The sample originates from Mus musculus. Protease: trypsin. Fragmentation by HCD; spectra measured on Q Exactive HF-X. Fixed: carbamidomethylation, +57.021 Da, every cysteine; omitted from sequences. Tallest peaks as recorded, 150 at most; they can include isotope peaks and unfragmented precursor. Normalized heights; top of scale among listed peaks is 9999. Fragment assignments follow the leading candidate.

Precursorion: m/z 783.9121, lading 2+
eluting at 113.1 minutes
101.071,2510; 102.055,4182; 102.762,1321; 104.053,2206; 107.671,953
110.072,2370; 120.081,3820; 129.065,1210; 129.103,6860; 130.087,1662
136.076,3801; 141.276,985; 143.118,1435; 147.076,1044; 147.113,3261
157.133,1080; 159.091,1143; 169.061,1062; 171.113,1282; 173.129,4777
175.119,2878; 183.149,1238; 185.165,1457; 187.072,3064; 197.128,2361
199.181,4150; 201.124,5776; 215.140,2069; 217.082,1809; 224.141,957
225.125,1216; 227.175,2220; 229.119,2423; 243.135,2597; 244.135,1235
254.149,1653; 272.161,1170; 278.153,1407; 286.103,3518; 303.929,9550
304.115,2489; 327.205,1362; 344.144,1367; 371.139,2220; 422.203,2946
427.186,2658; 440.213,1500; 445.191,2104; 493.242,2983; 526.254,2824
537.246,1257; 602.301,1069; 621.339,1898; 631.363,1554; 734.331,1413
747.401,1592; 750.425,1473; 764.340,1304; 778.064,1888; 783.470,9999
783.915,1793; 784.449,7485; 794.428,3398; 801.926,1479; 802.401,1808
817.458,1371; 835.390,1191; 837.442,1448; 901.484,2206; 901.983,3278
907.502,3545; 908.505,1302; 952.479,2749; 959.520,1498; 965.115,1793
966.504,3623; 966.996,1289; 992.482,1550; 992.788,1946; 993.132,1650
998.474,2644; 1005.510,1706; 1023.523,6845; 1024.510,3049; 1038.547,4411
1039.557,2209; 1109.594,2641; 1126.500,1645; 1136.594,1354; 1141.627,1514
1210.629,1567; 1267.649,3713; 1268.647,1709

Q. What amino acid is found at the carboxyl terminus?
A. Lysine (K)

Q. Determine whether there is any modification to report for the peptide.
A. The answer is no.

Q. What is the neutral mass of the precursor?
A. Result 1565.810 Da; calc: (m/z − 1.00728) × 2.

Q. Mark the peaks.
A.
y1+	147.113
y5+	631.363
y6+	794.428
y7+	907.502
y8+	1038.547
y9+	1109.594
y10+	1210.629
y11+	1267.649
b2+	187.072
y1-H2O+	129.103
y1-NH3+	130.087
b2-H2O+	169.061
b5-H2O+	440.213
a1+	102.055
a3+	272.161
imm(M)	104.053
imm(Y)	136.076
y7+ iso1	908.505
y8+ iso1	1039.557
y11+ iso1	1268.647

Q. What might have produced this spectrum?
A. EGLGTAMLYELIEK
Confidence: 0.99

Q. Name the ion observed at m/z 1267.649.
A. m/z 1267.649 is assigned as y11+, that is, the last 11 residues (GTAMLYELIEK), charge 1+.

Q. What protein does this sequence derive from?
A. E3 ubiquitin-protein ligase RNF25 (Rnf25, Q9QZR0), residues 106 to 119.

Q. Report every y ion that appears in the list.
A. y1, y5, y6, y7, y8, y9, y10 and y11.